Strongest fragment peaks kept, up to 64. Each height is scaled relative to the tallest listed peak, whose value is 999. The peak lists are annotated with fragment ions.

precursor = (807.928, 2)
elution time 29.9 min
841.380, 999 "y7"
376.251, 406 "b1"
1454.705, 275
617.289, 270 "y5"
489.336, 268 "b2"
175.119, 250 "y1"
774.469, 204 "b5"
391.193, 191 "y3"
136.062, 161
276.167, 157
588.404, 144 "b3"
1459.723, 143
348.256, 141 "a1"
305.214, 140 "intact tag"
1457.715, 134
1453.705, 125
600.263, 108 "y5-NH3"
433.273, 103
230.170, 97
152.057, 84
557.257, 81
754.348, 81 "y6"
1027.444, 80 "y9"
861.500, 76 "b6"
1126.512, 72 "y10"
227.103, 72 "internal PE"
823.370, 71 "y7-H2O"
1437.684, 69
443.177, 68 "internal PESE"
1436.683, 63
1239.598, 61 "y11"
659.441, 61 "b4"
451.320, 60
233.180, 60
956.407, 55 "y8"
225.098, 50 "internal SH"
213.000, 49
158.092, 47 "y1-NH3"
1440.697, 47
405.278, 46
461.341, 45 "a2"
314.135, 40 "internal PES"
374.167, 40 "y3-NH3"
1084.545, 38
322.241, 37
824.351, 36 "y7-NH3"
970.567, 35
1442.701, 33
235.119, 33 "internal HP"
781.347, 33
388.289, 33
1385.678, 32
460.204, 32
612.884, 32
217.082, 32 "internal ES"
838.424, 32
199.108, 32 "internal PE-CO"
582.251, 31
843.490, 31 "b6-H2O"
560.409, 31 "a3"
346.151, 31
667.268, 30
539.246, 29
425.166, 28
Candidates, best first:
1) [TMTpro]-ALVADSHPESER	confident, 99%
Mods: a TMTpro tag on the N-terminus; Explained intensity: 65%; Observed mass: 1613.841 Da

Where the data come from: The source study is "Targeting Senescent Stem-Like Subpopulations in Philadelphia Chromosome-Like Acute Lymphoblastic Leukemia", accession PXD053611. Organism of origin: Mus musculus. Cells were lysed, digested, desalted and labelled with TMT16, then pooled. The pool was separated by high-pH HPLC into 40 fractions concatenated to 20. Phosphopeptides were enriched with TiO2 and analysed on a Q Exactive HF. Sample details: run type: fraction series; material: leukemia cells from xenograft; health: CRLF2-rearranged Ph-like B-cell acute lymphoblastic leukemia; treatment: ruxolitinib in vivo; extract: TiO2 phosphopeptide enrichment; mixed channels: ruxolitinib 0, 3, 7, 28, 56 days in two xenograft models; fraction: 15. The sample was digested using trypsin. The fragmentation method was HCD, and the measurements were made on Q Exactive HF.